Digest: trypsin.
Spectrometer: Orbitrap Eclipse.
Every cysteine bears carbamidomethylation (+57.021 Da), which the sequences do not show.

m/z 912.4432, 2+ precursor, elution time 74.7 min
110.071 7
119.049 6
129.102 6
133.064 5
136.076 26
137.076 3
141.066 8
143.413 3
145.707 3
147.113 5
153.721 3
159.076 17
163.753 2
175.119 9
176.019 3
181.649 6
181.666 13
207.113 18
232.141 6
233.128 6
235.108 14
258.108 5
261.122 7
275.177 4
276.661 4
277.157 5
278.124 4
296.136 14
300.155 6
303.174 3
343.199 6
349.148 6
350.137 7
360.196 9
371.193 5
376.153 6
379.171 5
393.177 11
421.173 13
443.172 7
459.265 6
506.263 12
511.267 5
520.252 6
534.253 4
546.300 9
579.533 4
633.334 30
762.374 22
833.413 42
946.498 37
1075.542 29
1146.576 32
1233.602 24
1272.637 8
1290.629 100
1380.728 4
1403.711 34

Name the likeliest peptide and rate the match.
YAN[Deamidated]AIGSAELAESSVQGR, probability 98%

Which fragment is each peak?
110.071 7 ?
119.049 6 ?
129.102 6 ?
133.064 5 ?
136.076 26 immonium Y
137.076 3 ?
141.066 8 int. SA-H2O
143.413 3 ?
145.707 3 ?
147.113 5 ?
153.721 3 ?
159.076 17 int. SA
163.753 2 ?
175.119 9 y1
176.019 3 ?
181.649 6 ?
181.666 13 ?
207.113 18 a2
232.141 6 y2
233.128 6 ?
235.108 14 b2
258.108 5 int. AN[Deamidated]A
261.122 7 ?
275.177 4 ?
276.661 4 ?
277.157 5 ?
278.124 4 ?
296.136 14 ?
300.155 6 int. N[Deamidated]AI
303.174 3 ?
343.199 6 ?
349.148 6 ?
350.137 7 b3
360.196 9 y3
371.193 5 int. AN[Deamidated]AI
376.153 6 ?
379.171 5 ?
393.177 11 a4
421.173 13 b4
443.172 7 ?
459.265 6 y4
506.263 12 a5
511.267 5 ?
520.252 6 ?
534.253 4 b5
546.300 9 y5
579.533 4 ?
633.334 30 y6
762.374 22 y7
833.413 42 y8
946.498 37 y9
1075.542 29 y10
1146.576 32 y11
1233.602 24 y12
1272.637 8 y13-H2O
1290.629 100 y13
1380.728 4 ?
1403.711 34 y14

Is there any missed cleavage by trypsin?
The peptide contains none.

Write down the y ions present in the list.
y1, y2, y3, y4, y5, y6, y7, y8, y9, y10, y11, y12, y13 and y14.

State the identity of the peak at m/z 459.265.
Peak at m/z 459.265, assigned y4: the last 4 residues (VQGR), charge 1+.

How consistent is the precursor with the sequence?
Calculated m/z: 912.4421; error: +1.2 ppm.